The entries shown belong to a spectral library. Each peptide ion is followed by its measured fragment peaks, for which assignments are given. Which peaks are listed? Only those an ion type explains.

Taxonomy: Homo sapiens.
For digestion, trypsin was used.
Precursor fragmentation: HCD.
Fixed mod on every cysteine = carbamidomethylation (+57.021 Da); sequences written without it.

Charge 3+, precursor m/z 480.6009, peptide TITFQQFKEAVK
101.071: I = 21 [Q immonium]
120.081: I = 16 [F immonium]
129.102: I = 21 [y1-18]
130.086: I = 12 [y1-17]
147.112: I = 17 [y1]
187.144: I = 100 [a2]
215.138: I = 12 [b2]
221.128: I = 30 [internal TF-28]
246.181: I = 4 [y2]
249.122: I = 6 [internal TF]
257.124: I = 3 [internal QQ]
276.134: I = 4 [internal FQ]
317.218: I = 3 [y3]
428.250: I = 2 [y4-18]
446.262: I = 3 [y4]
489.274: I = 4 [y8^2+]
505.237: I = 3 [internal TFQQ]
562.808: I = 8 [y9^2+]
574.358: I = 3 [y5]
613.331: I = 15 [y10^2+]
721.422: I = 7 [y6]
832.457: I = 4 [y7-17]
849.482: I = 8 [y7]
960.511: I = 5 [y8-17]
977.536: I = 7 [y8]
Reliability: 99%

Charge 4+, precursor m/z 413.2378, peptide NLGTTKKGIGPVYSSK
129.103: I = 57 [y1-18]
130.087: I = 20 [y1-17]
136.076: I = 100 [Y immonium]
147.114: I = 26 [y1]
155.082: I = 9 [internal GP]
200.140: I = 60 [a2]
216.136: I = 13 [y2-18]
228.136: I = 20 [b2]
234.146: I = 34 [y2]
251.104: I = 11 [internal YS]
321.178: I = 61 [y3]
466.232: I = 12 [y4-18]
484.243: I = 83 [y4]
583.312: I = 17 [y5]
737.387: I = 11 [y7]
743.442: I = 14 [b7]
907.489: I = 9 [y9]
Reliability: 99%

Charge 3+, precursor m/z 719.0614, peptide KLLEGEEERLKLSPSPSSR
102.055: I = 11 [E immonium]
175.119: I = 23 [y1]
185.092: I = 9 [internal SP]
187.071: I = 11 [internal EG]
201.123: I = 26 [internal LS]
224.176: I = 12 [b2-18]
225.159: I = 10 [b2-17]
242.186: I = 19 [b2]
337.260: I = 9 [b3-18]
614.367: I = 9 [y11^2+]
630.321: I = 23 [y6]
678.884: I = 19 [y12^2+]
717.353: I = 20 [y7]
743.405: I = 12 [y13^2+]
830.437: I = 14 [y8]
836.436: I = 53 [y15^2+]
891.952: I = 11 [y16-18^2+]
892.451: I = 18 [y16-17^2+]
900.958: I = 49 [y16^2+]
948.992: I = 13 [y17-17^2+]
957.501: I = 100 [y17^2+]
1014.046: I = 50 [y18^2+]
Reliability: 99%